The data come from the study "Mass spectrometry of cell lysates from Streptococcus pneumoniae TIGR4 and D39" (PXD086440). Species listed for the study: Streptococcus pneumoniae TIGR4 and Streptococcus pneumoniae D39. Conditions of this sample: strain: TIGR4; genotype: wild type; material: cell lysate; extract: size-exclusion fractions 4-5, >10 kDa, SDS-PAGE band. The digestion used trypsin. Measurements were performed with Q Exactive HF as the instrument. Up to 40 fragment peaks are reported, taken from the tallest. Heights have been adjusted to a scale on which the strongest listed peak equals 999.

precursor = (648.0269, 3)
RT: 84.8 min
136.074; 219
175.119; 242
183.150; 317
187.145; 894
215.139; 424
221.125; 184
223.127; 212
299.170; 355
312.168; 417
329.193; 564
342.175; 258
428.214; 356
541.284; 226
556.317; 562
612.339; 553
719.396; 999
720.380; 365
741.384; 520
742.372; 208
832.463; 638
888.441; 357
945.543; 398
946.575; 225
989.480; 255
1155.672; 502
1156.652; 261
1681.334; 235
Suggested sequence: TIADASDLPIIIYNIPGR
Match confidence: highly likely
Modified residues: none; Formula: C88H144N22O27; Theoretical neutral mass: 1941.0571 Da; Precursor error: +0.9 ppm; Cleavages seen: 7 of 17; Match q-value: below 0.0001; Protein: 4-hydroxy-tetrahydrodipicolinate synthase (dapA, Q97R25); Taxon: Streptococcus pneumoniae
Peaks accounted for:
136.074; 219 Y immonium
175.119; 242 y1
183.150; 317 ?
187.145; 894 a2
215.139; 424 b2
221.125; 184 ?
223.127; 212 ?
299.170; 355 ?
312.168; 417 y3-NH3
329.193; 564 y3
342.175; 258 ?
428.214; 356 ?
541.284; 226 ?
556.317; 562 y5
612.339; 553 ?
719.396; 999 ?
720.380; 365 ?
741.384; 520 ?
742.372; 208 ?
832.463; 638 y7
888.441; 357 ?
945.543; 398 y8
946.575; 225 ?
989.480; 255 ?
1155.672; 502 y10
1156.652; 261 ?
1681.334; 235 ?